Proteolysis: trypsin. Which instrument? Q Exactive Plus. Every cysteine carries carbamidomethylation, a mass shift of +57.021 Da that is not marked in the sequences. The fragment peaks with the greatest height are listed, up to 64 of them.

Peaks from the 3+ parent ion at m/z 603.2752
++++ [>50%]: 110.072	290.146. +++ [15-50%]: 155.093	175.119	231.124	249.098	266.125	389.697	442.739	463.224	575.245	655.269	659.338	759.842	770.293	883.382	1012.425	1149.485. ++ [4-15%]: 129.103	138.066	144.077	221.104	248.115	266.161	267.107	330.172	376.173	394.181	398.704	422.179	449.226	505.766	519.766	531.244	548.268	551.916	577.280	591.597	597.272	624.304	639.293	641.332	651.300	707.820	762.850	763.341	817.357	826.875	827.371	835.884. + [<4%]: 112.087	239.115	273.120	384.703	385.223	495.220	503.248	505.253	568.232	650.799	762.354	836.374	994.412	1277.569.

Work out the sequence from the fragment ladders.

Precursor (3+) at m/z 603.2752: neutral mass 1806.804 Da.

The y ladder begins at 19.018 (water plus a proton) and is read from the C-terminus:
y1 175.119: +156.101 = R
y2 290.146: +115.027 = D
y4 568.232: +278.086 = a gap, perhaps D + Y, or M + M(+15.99)
y5 655.269: +87.037 = S
y6 770.293: +115.024 = D
y7 883.382: +113.089 = L/I
y8 1012.425: +129.043 = E
y9 1149.485: +137.060 = H
y10 1277.569: +128.084 = K
Going from the last y ion to the whole peptide (MH+): 530.24 = an open gap

From a start of one proton (1.007), the b ions read from the N-terminal end:
b2 266.125: +265.118 = a gap, perhaps H + Q
b3 394.181: +128.056 = Q
b4 531.244: +137.063 = H
b5 659.338: +128.094 = K

That gives <gap 265.118>QHKHELDS<gap 278.086>DR; these steps do not settle the rest. Leu and Ile weigh the same, so both are written L.

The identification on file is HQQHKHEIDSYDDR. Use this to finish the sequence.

265.118 = HQ (calculated 265.117)
278.086 = YD (calculated 278.090)
Whole peptide: calculated 1806.803 Da, measured 1806.804.

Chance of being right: 99%
Identified fragments: 110.072 (Imm-H) | 112.087 (Imm-R-NH3) | 175.119 (y1+) | 239.115 (HE-CO internal) | 248.115 (b2-H2O+) | 249.098 (b2-NH3+) | 266.125 (b2+) | 266.161 (HK internal) | 267.107 (HE internal) | 273.120 (y2-NH3+) | 290.146 (y2+) | 330.172 (b5++) | 376.173 (b3-H2O+) | 389.697 (b6-H2O++) | 394.181 (b3+) | 398.704 (b6++) | 463.224 (b7++) | 495.220 (HEID internal) | 503.248 (a4+) | 519.766 (b8++) | 531.244 (b4+) | 568.232 (y4+) | 575.245 (y9++) | 577.280 (b9++) | 597.272 (prec-H2O+++) | 639.293 (y10++) | 641.332 (b5-H2O+) | 655.269 (y5+) | 659.338 (b5+) | 707.820 (y11++) | 759.842 (b12++) | 762.850 (y12-H2O++) | 763.341 (y12-NH3++) | 770.293 (y6+) | 817.357 (b13++) | 826.875 (y13-H2O++) | 827.371 (y13-NH3++) | 835.884 (y13++) | 883.382 (y7+) | 994.412 (y8-H2O+) | 1012.425 (y8+) | 1149.485 (y9+) | 1277.569 (y10+)